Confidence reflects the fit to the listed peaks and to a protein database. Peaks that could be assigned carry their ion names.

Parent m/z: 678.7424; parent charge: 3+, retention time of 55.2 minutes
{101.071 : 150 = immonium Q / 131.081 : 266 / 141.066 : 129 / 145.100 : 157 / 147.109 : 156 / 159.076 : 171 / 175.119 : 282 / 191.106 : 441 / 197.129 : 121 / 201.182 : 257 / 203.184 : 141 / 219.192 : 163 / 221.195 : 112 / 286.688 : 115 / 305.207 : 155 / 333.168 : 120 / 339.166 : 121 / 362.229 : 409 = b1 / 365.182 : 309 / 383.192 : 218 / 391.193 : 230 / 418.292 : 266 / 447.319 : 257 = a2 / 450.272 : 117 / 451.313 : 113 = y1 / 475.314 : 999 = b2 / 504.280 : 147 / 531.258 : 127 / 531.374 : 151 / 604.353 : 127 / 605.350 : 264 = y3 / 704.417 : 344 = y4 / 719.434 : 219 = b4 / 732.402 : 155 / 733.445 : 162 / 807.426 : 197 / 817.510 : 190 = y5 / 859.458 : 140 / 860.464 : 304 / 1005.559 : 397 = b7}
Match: [iTRAQ8plex]-GIPFTGQVLLVD[Dehydrated]GK[iTRAQ8plex]
P(correct): 90%
Next best: none
PTMs: an iTRAQ 8-plex tag on the N-terminus, dehydration on D12 and an iTRAQ 8-plex tag on K14 | Molecular formula: C81[13C]14H156N22[15N]2O24 | Precursor error: -4.0 ppm | Explained intensity: 38% | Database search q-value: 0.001 | Observed mass: 2033.205 Da

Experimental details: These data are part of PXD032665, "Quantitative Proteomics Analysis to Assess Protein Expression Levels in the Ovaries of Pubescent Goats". Material from Capra hircus was analysed. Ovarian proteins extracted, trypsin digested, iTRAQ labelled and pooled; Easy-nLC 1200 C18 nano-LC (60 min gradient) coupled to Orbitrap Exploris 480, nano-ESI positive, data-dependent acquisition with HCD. Recorded for this sample: strain: Anhui white goat; material: ovary; itraq mix: prepubertal and pubertal ovaries. For digestion, trypsin was used.